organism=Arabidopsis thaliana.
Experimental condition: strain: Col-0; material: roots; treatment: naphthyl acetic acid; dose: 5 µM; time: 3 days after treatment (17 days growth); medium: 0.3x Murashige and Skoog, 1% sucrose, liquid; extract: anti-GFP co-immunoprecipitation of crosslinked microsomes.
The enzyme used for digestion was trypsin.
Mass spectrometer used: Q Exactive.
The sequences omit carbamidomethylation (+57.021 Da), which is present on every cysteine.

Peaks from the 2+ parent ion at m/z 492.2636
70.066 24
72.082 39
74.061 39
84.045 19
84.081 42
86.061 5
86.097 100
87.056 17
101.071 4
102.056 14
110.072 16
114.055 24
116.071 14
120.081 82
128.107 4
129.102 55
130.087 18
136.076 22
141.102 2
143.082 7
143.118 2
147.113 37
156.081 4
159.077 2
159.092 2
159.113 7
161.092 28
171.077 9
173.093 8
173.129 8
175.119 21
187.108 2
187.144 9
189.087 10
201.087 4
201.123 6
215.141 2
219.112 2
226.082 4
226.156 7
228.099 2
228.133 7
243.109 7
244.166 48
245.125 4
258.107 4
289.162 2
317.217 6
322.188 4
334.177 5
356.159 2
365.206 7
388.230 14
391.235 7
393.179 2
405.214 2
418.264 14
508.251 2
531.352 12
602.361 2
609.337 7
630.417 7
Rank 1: TSSVFAFPK (99%)
PTMs: none
Calculated mass: 982.5124 Da
Backbone bonds with an ion: 5 of 8
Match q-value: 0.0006
Observed mass: 982.513 Da
Residues the ladder does not order: T1-S2, S3-V4, F5-A6
Assigned peaks:
  147.113 y1
  244.166 y2
  391.235 y3
  609.337 y5
  189.087 b2
  129.102 y1-H2O
  130.087 y1-NH3
  226.156 y2-H2O
  171.077 b2-H2O
  258.107 b3-H2O
  74.061 a1
  161.092 a2
  334.177 SVF internal
  405.214 SVFA internal
  70.066 immonium P
  72.082 immonium V
  84.081 immonium K-NH3
  120.081 immonium F